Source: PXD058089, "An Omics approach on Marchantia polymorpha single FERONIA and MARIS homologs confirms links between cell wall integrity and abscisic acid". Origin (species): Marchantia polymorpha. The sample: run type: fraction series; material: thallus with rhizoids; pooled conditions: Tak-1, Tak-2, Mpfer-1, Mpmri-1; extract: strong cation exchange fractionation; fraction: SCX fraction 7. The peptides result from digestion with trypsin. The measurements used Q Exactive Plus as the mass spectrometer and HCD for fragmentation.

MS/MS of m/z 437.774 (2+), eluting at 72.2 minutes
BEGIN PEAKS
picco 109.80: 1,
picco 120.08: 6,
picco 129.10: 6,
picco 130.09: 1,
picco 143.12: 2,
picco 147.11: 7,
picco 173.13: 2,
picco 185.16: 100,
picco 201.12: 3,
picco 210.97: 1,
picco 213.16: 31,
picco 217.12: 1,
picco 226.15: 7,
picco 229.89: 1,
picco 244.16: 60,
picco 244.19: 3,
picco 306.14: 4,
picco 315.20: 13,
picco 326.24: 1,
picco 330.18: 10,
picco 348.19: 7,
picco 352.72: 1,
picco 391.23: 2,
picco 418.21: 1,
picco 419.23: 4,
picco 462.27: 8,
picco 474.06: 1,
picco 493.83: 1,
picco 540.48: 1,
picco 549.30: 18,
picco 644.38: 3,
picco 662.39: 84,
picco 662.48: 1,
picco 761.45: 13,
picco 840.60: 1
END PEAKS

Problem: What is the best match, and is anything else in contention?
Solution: LVLSFAPK - 99%

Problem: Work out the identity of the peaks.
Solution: 120.08: imm F; 129.10: y1-H2O; 130.09: y1-NH3; 147.11: y1; 173.13: int LS-CO; 185.16: a2; 201.12: int LS; 213.16: b2; 226.15: y2-H2O; 244.16: y2; 306.14: int SFA; 315.20: y3; 326.24: b3; 419.23: int LSFA; 462.27: y4; 549.30: y5; 644.38: y6-H2O; 662.39: y6; 761.45: y7

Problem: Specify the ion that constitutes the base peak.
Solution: m/z 185.16 is identified as a2, representing the first 2 residues (LV), charge 1+, minus CO.